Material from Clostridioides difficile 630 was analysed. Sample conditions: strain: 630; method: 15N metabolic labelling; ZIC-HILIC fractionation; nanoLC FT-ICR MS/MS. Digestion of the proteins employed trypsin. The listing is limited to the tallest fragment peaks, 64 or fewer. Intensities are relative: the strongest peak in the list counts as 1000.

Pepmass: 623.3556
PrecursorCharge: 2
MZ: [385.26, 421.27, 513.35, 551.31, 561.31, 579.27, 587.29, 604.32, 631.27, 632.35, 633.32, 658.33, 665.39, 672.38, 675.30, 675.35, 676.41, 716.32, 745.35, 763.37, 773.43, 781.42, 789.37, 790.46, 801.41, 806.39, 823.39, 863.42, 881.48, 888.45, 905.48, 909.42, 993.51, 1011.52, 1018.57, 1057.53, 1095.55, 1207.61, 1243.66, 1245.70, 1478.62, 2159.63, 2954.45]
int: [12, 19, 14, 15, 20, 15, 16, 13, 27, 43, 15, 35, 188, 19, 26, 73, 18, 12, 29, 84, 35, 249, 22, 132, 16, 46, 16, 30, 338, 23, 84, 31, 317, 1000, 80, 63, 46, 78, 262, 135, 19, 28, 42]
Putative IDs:
* LNLDNYKPLR | 90%
PTMs: none
Elemental formula: C56H92N16O16
Precursor error: +7.2 ppm
Cleavages seen: 6 of 9
Precursor neutral mass: 1244.697 Da
Fragment matches:
y3	385.26
y4	513.35
y5	676.41
b6-NH3	716.32
y6-NH3	773.43
y6	790.46
y7-NH3	888.45
y7	905.48
y8	1018.57
precursor	1245.70